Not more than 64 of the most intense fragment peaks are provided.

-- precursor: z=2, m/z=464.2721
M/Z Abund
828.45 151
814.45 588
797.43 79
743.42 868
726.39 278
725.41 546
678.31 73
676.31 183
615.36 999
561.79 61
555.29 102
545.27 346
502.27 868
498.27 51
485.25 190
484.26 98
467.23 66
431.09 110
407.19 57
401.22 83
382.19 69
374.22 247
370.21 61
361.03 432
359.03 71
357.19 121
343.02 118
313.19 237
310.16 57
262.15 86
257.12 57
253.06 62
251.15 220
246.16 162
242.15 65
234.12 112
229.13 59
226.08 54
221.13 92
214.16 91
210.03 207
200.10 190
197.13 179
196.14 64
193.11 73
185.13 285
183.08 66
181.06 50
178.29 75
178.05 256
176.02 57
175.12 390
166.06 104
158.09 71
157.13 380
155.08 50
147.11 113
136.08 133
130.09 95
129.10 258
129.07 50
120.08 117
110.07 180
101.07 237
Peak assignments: 615.36 y5; 743.42 y6; 502.27 y4; 814.45 y7; 175.12 y1; 157.13 a2; 185.13 b2; 726.39 y6-NH3; 374.22 y3; 313.19 b3; 101.07 Q immonium; 200.10 int AQ; 485.25 y4-NH3; 246.16 y2; 357.19 y3-NH3; 484.26 y4-H2O; 214.16 int QI-CO; 797.43 y7-NH3; 158.09 y1-NH3; 242.15 int QI; 370.21 int QIQ; 229.13 y2-NH3; 257.12 int QQ; 498.27 int QIQQ
Matches:
* LAQIQQAR, probability 99%
Molecular formula: C39H70N14O12
Calculated mass: 926.5298 Da
Explained intensity: 56%
Bonds covered: 7 of 7
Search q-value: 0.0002
Source protein: Double-stranded RNA-binding protein Staufen homolog 2 (Stau2, Q8CJ67)
Protein positions: 312-319
Protein's organism: Mus musculus
Measured neutral mass: 926.530 Da

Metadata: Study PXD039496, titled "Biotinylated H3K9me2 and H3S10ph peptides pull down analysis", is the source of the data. The sample originates from Mus musculus. Conditions of this sample: strain: EGFP-SSC cell line; material: spermatogonial stem cell lysate; time: 48 h differentiation co-culture; extract: biotin-streptavidin peptide pull-down, on-bead digest. The proteins were cleaved with trypsin. The mass spectrometer used for acquisition was Orbitrap Fusion Lumos. Fragment m/z values are singly charged equivalents where a charge could be assigned, and as recorded otherwise.